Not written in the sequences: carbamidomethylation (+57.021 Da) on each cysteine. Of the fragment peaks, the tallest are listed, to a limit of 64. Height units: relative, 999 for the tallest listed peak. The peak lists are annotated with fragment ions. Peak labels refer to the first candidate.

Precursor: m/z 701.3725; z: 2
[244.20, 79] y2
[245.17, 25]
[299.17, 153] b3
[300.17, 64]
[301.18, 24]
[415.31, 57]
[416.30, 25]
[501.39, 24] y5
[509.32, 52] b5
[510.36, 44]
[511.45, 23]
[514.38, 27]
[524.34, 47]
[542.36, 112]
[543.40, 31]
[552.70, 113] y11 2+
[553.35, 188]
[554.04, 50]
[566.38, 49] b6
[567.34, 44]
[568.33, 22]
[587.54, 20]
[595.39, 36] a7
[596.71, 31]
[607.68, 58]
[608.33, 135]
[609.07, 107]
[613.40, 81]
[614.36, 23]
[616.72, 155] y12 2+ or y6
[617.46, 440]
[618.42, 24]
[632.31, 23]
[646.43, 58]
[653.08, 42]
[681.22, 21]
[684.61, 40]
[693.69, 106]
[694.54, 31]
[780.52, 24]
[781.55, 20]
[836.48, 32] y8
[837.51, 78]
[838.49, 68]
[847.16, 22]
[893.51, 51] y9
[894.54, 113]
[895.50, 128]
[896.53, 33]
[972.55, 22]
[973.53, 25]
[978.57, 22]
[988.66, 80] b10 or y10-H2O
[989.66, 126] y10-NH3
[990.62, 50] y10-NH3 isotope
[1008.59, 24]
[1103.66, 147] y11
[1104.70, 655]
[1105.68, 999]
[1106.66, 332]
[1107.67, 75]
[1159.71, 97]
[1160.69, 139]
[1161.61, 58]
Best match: VAQPLGGYDSGLPK
Reliability: 0.90
Modified residues: none; Error: +0.3 ppm; Share of listed intensity explained: 19%; Neutral mass: 1400.730 Da

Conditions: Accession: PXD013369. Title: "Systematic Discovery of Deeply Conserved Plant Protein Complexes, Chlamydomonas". Sample from Chlamydomonas reinhardtii. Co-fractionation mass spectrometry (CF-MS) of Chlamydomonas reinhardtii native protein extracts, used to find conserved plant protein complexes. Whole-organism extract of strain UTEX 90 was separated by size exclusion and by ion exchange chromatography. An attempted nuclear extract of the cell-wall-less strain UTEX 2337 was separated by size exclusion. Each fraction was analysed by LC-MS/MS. Sample conditions: run type: fraction series; strain: UTEX 2337 (cell wall-less); material: whole cells; extract: nuclear extract (CelLytic PN kit); method: size exclusion fractionation (BioSep-SEC-s4000), Orbitrap Fusion; fraction: 27. Proteolysis: trypsin. Low-resolution MS/MS; allow 0.5 m/z on fragment masses.